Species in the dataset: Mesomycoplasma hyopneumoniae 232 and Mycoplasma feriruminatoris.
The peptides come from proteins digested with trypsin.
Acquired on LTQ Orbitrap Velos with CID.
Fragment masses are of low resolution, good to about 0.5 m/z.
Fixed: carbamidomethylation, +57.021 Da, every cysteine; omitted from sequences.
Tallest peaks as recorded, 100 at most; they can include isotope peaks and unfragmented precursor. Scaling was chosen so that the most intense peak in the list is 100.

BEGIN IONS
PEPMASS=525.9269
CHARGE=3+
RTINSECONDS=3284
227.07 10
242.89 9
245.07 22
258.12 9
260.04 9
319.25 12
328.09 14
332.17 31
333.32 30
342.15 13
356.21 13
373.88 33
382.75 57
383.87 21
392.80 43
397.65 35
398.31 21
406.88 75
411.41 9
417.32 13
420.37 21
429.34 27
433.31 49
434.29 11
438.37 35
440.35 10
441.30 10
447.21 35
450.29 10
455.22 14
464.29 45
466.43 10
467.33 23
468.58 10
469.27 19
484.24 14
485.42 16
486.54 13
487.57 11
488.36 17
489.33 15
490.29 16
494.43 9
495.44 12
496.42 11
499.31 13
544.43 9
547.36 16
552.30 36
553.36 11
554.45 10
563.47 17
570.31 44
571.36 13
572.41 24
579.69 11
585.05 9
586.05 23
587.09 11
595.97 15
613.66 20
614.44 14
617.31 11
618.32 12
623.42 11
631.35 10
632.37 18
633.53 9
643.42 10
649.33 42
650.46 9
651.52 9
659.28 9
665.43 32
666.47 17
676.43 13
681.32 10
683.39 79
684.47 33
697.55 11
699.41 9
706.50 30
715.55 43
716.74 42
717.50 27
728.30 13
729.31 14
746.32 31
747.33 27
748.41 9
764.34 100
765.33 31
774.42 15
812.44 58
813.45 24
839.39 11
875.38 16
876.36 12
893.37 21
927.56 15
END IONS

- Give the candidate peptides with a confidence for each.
  AHFLTLEDESTGQK [99%]

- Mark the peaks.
  y3 at 332.17 | y4 at 433.31 | y6 at 649.33 | y7 at 764.34 | y7^2 at 382.75 | y8 at 893.37 | y8^2 at 447.21 | b3 at 356.21 | b4 at 469.27 | b5 at 570.31 | b6 at 683.39 | b7 at 812.44 | b7^2 at 406.88 | b8^2 at 464.29 | b10^2 at 572.41 | b13^2 at 715.55 | y2-NH3 at 258.12 | y6-H2O at 631.35 | b5-H2O at 552.30 | b6-H2O at 665.43 | y4 iso1 at 434.29 | b5-H2O iso1 at 553.36 | b5 iso1 at 571.36 | y6 iso1 at 650.46 | b6-H2O iso1 at 666.47 | y7 iso1 at 765.33 | b7 iso1 at 813.45

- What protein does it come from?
  PDxFFG protein (mhp165, Q601N7, Mesomycoplasma hyopneumoniae), residues 1919 to 1932.

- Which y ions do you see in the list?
  y3, y4, y6, y7 and y8.

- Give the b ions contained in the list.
  b3, b4, b5, b6, b7, b8, b10 and b13.